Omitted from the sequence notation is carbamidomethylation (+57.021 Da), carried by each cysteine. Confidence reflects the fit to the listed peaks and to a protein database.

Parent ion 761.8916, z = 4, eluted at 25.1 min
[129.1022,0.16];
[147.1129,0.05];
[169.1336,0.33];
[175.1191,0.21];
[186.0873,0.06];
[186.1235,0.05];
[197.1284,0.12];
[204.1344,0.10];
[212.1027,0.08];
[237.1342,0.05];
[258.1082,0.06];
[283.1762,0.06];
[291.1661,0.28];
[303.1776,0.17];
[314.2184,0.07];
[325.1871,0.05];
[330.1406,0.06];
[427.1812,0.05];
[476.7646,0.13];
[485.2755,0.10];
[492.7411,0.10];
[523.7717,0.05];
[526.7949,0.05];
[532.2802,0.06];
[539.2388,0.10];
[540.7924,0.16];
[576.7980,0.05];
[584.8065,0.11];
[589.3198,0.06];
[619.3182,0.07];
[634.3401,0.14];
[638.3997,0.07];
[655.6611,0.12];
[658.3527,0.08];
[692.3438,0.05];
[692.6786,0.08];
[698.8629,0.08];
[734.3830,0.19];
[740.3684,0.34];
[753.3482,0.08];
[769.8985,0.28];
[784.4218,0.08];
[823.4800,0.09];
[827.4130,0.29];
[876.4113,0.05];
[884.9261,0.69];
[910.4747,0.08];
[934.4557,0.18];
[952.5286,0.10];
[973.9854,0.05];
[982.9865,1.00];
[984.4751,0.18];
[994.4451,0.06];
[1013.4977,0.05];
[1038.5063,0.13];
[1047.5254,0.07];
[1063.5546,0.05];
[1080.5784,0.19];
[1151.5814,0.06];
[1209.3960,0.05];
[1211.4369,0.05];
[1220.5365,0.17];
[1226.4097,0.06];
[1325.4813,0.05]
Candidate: KGKPNIGQEQPVDDAAEVPQREPEKER (0.99)
Modified residues: none | Formula: C128H210N40O46 | Measured neutral mass: 3043.537 Da | Residues the ladder does not order: K1-G2, P4-I6, G7-Q8, P19-E22, P23-E26
Identified fragments: 169.1336: PV-CO internal; 175.1191: y1; 186.0873: GQ internal; 186.1235: b2; 197.1284: PV internal; 212.1027: PN internal; 258.1082: QE internal; 283.1762: GKP internal; 314.2184: b3; 325.1871: PNI internal; 427.1812: PVDD internal; 476.7646: b9 2+; 532.2802: b10-NH3 2+; 540.7924: b10 2+; 584.8065: y9 2+; 589.3198: b11 2+; 634.3401: y10 2+; 638.3997: b6; 655.6611: y17 3+; 658.3527: y5; 698.8629: y11 2+; 734.3830: y12 2+; 769.8985: y13 2+; 823.4800: b8; 827.4130: y14 2+; 876.4113: y15-NH3 2+; 884.9261: y15 2+; 934.4557: y16 2+; 952.5286: b9; 973.9854: y17-H2O 2+; 982.9865: y17 2+; 1038.5063: y18-NH3 2+; 1063.5546: b10-NH3; 1080.5784: b10; 1151.5814: y9-NH3

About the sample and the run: Species: Homo sapiens. Sample details: clinical group: histologically normal; time: fetal; material: ovary; extract: basic reversed-phase peptide fractionation; method: basic reversed-phase fractionation, LTQ Orbitrap Elite; fraction: 09. Protease used: trypsin. Note that fragmentation was by HCD.